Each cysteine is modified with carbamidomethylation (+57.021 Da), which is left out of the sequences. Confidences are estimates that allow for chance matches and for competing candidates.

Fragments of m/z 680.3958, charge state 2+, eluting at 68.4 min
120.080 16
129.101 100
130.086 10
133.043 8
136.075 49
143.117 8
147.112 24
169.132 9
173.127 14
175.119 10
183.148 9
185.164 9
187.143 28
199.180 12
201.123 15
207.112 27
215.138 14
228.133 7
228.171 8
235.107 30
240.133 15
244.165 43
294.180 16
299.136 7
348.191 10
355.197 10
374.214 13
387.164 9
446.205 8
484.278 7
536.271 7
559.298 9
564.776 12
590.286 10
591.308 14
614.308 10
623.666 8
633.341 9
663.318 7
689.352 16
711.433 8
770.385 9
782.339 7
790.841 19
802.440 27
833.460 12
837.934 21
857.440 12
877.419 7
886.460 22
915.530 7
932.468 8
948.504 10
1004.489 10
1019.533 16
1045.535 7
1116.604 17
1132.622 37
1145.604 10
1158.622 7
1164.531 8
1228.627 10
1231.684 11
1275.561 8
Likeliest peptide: KVLADLAIYEPK (0.99)
Elemental formula: C64H106N14O18
Error: -2.9 ppm
Intensity explained: 36%
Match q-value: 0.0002
Protein: Large ribosomal subunit protein bL20m (MRPL20, Q9BYC9)
Position in protein: 100-111
Residues whose order the peaks leave open: D5-A7, Y9-E10
Peaks accounted for: y_1-H2O (129.101), y_1-NH3 (130.086), immonium Y (136.075), y_1 (147.112), b_2 (228.171), y_2 (244.165), internal-AIY (348.191), y_3-H2O (355.197), y_4 (536.271), b_7 (711.433), y_8 (948.504), y_9 (1019.533), y_10 (1132.622), y_11 (1231.684)

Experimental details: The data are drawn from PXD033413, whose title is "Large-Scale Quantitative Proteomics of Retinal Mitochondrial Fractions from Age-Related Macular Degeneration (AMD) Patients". Derived from Homo sapiens. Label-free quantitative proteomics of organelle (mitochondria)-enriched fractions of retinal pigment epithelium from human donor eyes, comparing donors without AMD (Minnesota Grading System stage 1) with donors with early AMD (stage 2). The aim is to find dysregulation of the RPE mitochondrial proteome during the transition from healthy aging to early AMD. Proteins were proteolysed with trypsin. Spectrometer: Orbitrap Fusion Lumos.